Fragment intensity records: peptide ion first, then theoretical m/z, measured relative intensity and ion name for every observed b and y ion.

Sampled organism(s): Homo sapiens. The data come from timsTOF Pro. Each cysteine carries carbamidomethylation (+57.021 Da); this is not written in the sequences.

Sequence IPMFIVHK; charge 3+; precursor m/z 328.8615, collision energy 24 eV
284.172	80	y2
383.240	30	y3
489.253	29	b4
496.324	32	y4
643.393	100	y5

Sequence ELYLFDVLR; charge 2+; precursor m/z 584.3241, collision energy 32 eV
243.134	9	b2
288.203	6	y2
387.271	44	y3
406.197	8	b3
502.298	42	y4
519.281	1	b4
649.367	100	y5
762.451	66	y6
880.445	2	b7
925.514	33	y7
1038.598	3	y8

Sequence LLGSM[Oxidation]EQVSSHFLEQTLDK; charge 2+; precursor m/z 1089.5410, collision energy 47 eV
476.271	32	y4
604.330	46	y5
647.307	72	b6
733.373	59	y6
775.365	39	b7
846.457	80	y7
874.434	100	b8
993.525	47	y8
1048.498	13	b10
1304.648	48	y11

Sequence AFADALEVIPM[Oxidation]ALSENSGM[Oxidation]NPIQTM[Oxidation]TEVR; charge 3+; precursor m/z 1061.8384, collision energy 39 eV
219.113	48	b2
274.187	18	y2
290.150	30	b3
403.230	23	y3
405.177	35	b4
476.214	4	b5
504.278	37	y4
545.782	53	y9^2
589.298	50	b6
602.803	29	y10^2
651.313	44	y5
676.321	21	y11^2
704.832	21	y12^2
718.341	51	b7
748.348	22	y13^2
752.361	58	y6
805.369	41	y14^2
817.409	91	b8
869.890	51	y15^2
880.419	24	y7
913.406	29	y16^2
930.493	45	b9
969.948	20	y17^2
993.503	38	y8
1005.467	28	y18^2
1078.985	35	y19^2
1090.556	26	y9
1127.511	100	y20^2
1174.581	26	b11
1184.053	34	y21^2
1204.599	18	y10
1233.587	30	y22^2
1245.618	5	b12
1298.109	34	y23^2
1358.702	20	b13
1408.656	23	y12
1445.734	9	b14

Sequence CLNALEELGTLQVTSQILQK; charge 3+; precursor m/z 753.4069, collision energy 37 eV
274.122	40	b2
275.171	44	y2
388.165	56	b3
388.255	100	y3
459.202	51	b4
501.340	20	y4
572.286	64	b5
629.398	49	y5
701.329	57	b6
716.430	79	y6
817.478	91	y7
830.371	41	b7
916.546	38	y8
943.455	21	b8
1000.477	37	b9
1044.605	21	y9
1101.525	19	b10
1157.689	33	y10
1315.758	27	y12

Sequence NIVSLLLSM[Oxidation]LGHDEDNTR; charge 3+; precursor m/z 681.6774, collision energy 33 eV
228.134	41	b2
327.203	70	b3
390.210	43	y3
472.197	36	y8^2
505.237	30	y4
527.319	25	b5
528.739	97	y9^2
602.257	75	y10^2
634.279	14	y5
640.403	7	b6
645.773	48	y11^2
702.315	90	y12^2
749.306	31	y6
758.857	76	y13^2
815.399	16	y14^2
827.411	100	b15^2
858.915	69	y15^2
886.365	18	y7
908.449	58	y16^2
943.386	41	y8
1056.470	15	y9
1203.506	7	y10
1290.538	29	y11
1403.622	26	y12

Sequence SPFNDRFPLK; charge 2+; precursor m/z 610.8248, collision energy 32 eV
260.197	45	y2
332.160	11	b3
357.250	54	y3
446.203	27	b4
504.318	24	y4
561.230	15	b5
660.419	75	y5
717.331	22	b6
775.446	100	y6
864.400	59	b7
889.489	96	y7
961.453	56	b8
1036.557	28	y8
1074.537	67	b9

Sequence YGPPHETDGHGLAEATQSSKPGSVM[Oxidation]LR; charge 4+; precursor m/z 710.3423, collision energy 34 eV
388.210	81	y7^2
415.198	42	b4
435.238	47	y3
452.258	84	y8^2
552.257	35	b5
574.741	32	b11^2
603.319	71	y11^2
621.339	17	y5
631.283	34	b12^2
653.843	48	y12^2
666.802	19	b13^2
678.360	36	y6
681.299	42	b6
689.361	54	y13^2
731.323	61	b14^2
753.883	51	y14^2
775.413	100	y7
782.347	100	b7
789.401	11	y15^2
845.943	72	y16^2
874.454	10	y17^2
924.911	45	b18^2
954.395	22	b9
968.427	56	b19^2
971.494	27	y19^2
990.540	23	y9
1032.474	37	b20^2
1261.109	40	y24^2
1261.560	31	b12

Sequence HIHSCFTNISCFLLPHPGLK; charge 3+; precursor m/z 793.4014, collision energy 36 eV
251.150	24	b2
318.140	15	b5^2
381.237	15	y7^2
388.209	14	b3
391.674	33	b6^2
414.271	34	y4
442.198	23	b7^2
499.219	100	b8^2
511.313	17	y9^2
551.330	3	y5
555.761	58	b9^2
591.329	17	y10^2
599.277	24	b10^2
634.845	18	y11^2
635.272	12	b5
648.383	71	y6
679.292	23	b11^2
752.827	17	b12^2
761.467	12	y7
782.340	13	b6
809.369	20	b13^2
865.911	16	b14^2
874.551	4	y8
883.388	17	b7
914.437	14	b15^2
982.967	12	b16^2
997.431	9	b8
1021.619	28	y9
1031.493	4	b17^2
1064.527	21	y18^2
1110.515	15	b9
1116.546	15	b19^2
1181.650	10	y10
1197.547	16	b10
1268.682	8	y11
1381.766	14	y12
1596.857	8	y14

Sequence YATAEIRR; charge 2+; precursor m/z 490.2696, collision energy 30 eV
235.108	87	b2
336.155	41	b3
407.193	56	b4
444.304	65	y3
536.235	65	b5
573.347	38	y4
644.384	31	y5
745.432	100	y6
805.420	27	b7
816.469	11	y7